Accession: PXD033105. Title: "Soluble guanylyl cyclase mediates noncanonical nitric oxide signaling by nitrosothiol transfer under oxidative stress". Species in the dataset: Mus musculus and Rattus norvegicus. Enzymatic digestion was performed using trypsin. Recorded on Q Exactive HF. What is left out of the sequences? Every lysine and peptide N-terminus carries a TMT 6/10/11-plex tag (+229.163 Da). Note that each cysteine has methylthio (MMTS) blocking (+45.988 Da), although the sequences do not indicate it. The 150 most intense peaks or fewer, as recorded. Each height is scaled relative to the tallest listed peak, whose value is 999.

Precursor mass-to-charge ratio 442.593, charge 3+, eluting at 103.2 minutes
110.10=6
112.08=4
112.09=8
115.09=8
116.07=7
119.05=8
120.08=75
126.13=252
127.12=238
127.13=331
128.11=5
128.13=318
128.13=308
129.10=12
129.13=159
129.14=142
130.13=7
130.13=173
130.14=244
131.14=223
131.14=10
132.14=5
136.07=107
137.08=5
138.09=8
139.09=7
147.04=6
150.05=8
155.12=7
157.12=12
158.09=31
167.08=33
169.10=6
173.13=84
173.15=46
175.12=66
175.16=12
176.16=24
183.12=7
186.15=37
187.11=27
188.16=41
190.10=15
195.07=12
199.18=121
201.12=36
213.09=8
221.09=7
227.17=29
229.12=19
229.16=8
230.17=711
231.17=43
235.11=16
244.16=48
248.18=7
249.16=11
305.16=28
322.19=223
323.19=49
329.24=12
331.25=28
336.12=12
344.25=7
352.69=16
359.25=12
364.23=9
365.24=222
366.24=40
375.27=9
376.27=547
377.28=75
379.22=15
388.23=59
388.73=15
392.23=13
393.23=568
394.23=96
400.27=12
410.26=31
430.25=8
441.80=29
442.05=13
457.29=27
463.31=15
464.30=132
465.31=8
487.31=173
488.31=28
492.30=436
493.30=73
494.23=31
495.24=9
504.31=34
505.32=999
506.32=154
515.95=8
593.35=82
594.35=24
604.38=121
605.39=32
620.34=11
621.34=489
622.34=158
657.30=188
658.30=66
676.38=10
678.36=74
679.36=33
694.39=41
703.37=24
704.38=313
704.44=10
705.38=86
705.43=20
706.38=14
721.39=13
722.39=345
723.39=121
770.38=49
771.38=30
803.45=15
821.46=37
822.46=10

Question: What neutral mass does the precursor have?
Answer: The expression (m/z − 1.00728) × 3 evaluates to 1324.757 Da.

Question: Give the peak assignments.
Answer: y1 = 376.27, y2 = 505.32, y3 = 604.38, y4 = 705.43, b1 = 393.23, b2 = 492.30, b3 = 621.34, b4 = 722.39, b5 = 821.46, y1-NH3 = 359.25, y2-H2O = 487.31, y2-H2O(2+) = 244.16, b4-H2O = 704.38, b5-H2O = 803.45, a1 = 365.24, a2 = 464.30, a3 = 593.35, a4 = 694.39, TV-CO internal = 173.13, TV internal = 201.12, VE internal = 229.12, imm Y = 136.07, tag ion = 230.17, reporter ion = 126.13, reporter ion = 127.12, reporter ion = 127.13, reporter ion = 128.13, reporter ion = 128.13, reporter ion = 129.13, reporter ion = 129.14, reporter ion = 130.13, reporter ion = 130.13, reporter ion = 130.14, reporter ion = 131.14, reporter ion = 131.14, reporter ion 13C = 132.14, imm Y 13C = 137.08, tag ion 13C = 231.17, a1 13C = 366.24, y1 13C = 377.28, b1 13C = 394.23, a2 13C = 465.31, y2-H2O 13C = 488.31, b2 13C = 493.30, y2 13C = 506.32, a3 13C = 594.35, y3 13C = 605.39, b3 13C = 622.34, b4-H2O 13C = 705.38, b4-H2O 13C2 = 706.38, b4 13C = 723.39, b5 13C = 822.46

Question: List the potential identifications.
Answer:
1. YVETVEK: 99%